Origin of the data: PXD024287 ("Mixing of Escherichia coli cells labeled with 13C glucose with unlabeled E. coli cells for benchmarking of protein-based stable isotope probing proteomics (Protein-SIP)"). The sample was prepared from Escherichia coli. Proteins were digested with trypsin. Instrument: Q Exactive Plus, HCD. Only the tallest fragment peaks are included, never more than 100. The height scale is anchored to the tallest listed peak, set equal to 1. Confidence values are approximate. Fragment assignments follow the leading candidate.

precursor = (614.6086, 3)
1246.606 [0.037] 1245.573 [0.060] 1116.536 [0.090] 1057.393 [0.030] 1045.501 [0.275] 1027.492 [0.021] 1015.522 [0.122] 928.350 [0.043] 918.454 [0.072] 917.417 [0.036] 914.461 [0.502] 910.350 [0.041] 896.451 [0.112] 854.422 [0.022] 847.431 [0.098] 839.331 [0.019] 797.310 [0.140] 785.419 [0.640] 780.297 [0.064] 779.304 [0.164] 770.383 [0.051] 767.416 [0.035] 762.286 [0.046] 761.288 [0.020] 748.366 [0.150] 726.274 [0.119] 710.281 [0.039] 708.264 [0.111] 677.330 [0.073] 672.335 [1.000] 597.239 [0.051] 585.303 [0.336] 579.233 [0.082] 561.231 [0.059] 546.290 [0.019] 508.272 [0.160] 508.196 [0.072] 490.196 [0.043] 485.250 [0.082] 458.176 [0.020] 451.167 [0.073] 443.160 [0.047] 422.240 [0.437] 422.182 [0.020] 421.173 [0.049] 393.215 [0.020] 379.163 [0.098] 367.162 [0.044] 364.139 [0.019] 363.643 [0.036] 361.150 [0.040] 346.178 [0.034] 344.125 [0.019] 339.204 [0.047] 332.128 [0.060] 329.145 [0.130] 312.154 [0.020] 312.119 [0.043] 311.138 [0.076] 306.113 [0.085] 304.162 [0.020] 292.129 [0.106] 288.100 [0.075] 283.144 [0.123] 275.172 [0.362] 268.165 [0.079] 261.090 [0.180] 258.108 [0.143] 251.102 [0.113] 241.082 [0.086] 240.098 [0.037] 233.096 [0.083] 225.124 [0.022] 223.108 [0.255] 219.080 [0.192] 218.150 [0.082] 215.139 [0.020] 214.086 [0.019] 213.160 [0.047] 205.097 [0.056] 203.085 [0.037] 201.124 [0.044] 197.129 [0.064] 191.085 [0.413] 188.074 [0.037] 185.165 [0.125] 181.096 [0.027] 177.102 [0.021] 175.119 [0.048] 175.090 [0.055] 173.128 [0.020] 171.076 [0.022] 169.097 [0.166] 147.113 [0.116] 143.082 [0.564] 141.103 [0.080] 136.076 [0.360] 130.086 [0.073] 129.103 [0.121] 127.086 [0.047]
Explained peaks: 672.335 -> y6, 785.419 -> y7, 914.461 -> y8, 422.240 -> y4, 191.085 -> a2, 275.172 -> y3, 136.076 -> imm. Y, 585.303 -> y5, 1045.501 -> y9, 223.108 -> internal SY-CO, 219.080 -> b2, 261.090 -> internal ME, 779.304 -> b7-H2O, 258.108 -> internal QE, 797.310 -> b7, 329.145 -> internal QEA, 283.144 -> internal YF-CO, 129.103 -> y1-H2O, 726.274 -> b6, 147.113 -> y1, 251.102 -> internal SY, 896.451 -> y8-H2O, 708.264 -> b6-H2O, 292.129 -> internal YQ, 379.163 -> internal SYQ, 1116.536 -> y10, 306.113 -> b3, 233.096 -> internal ME-CO, 218.150 -> y2, 311.138 -> internal YF, 288.100 -> b3-H2O, 130.086 -> y1-NH3, 451.167 -> b4-H2O, 1245.573 -> y11, 332.128 -> internal EAM, 205.097 -> internal FG, 175.090 -> internal AM-CO, 597.239 -> b5, 421.173 -> internal YQE, 201.124 -> y2-NH3, 928.350 -> b8, 910.350 -> b8-H2O, 361.150 -> internal SYQ-H2O, 203.085 -> internal AM, 240.098 -> internal QE-H2O, 767.416 -> y7-H2O, 1057.393 -> b9, 177.102 -> internal FG-CO, 1027.492 -> y9-H2O, 393.215 -> y7(2+)
Top candidate: SMSYQEAMELSYFGAK, probability 99%
Modifications: none; Molecular formula: C81H120N18O27S2; Theoretical neutral mass: 1840.8012 Da; Precursor error: +1.5 ppm; Explained intensity: 71%; Backbone bonds with an ion: 13 of 15; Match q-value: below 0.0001; Taxon: Escherichia coli; Observed mass: 1840.804 Da; Stretches of unproven order: S1-M2, Y4-Q5
Looks chimeric with: VLPAVAMLEER/2 at m/z 614.34, with 175.119 -> y1, 213.160 -> b2, 304.162 -> y2, 546.290 -> y4, 677.330 -> y5, 748.366 -> y6, 847.431 -> y7, 1015.522 -> y9